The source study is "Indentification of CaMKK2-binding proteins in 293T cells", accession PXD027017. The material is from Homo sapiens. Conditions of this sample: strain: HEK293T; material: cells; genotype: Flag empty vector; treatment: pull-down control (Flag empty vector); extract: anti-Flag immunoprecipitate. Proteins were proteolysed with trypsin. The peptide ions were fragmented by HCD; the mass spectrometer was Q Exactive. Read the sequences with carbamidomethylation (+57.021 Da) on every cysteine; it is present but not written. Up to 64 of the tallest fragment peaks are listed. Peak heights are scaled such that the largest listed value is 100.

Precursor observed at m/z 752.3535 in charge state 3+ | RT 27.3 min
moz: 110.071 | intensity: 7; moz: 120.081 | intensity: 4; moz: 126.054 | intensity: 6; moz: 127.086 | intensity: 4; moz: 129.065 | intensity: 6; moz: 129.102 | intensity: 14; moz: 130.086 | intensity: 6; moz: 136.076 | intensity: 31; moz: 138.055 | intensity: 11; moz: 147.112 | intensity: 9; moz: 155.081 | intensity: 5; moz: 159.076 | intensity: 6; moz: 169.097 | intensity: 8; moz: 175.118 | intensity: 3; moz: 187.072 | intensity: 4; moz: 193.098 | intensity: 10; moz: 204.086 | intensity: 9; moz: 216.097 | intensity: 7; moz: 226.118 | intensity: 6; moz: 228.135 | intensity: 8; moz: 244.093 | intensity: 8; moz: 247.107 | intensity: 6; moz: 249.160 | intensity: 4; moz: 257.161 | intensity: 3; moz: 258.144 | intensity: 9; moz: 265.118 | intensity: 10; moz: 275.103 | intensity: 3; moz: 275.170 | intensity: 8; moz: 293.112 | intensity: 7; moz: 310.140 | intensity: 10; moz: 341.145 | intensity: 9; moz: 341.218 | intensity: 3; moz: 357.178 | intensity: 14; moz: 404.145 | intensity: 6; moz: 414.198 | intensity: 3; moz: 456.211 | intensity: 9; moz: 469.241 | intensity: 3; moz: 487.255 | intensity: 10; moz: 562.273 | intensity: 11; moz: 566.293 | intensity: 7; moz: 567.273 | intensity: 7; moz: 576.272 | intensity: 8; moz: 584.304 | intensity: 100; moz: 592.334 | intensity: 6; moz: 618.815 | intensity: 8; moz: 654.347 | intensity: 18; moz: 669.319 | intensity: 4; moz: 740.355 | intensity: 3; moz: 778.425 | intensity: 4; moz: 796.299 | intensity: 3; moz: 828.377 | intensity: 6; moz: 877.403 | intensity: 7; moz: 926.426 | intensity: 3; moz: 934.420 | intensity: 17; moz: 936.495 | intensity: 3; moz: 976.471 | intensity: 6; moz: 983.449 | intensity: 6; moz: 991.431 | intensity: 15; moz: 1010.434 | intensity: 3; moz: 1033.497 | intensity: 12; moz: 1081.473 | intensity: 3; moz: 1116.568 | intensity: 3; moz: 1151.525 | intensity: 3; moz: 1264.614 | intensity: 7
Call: KN[Ammonia-loss]DKEAAGEGPALYEDPPDQK [65%]
Observed mass: 2254.039 Da
Explained peaks: GP-28 internal at 127.086, AG internal at 129.065, y1-18 at 129.102, y1-17 at 130.086, Y immonium at 136.076, y1 at 147.112, GP internal at 155.081, GE-28 internal at 159.076, PA internal at 169.097, GE internal at 187.072, DQ-28 internal at 216.097, b2 at 226.118, DQ internal at 244.093, y2-18 at 257.161, y2-17 at 258.144, YE-28 internal at 265.118, YE-18 internal at 275.103, y2 at 275.170, YE internal at 293.112, DPP internal at 310.140, b3 at 341.145, b4 at 469.241, y4 at 487.255, y5-18 at 566.293, y5-17 at 567.273, b12^2 at 576.272, y5 at 584.304, b6 at 669.319, b7 at 740.355, y7 at 828.377, b9 at 926.426, b10 at 983.449, y8 at 991.431, b12 at 1151.525, b13 at 1264.614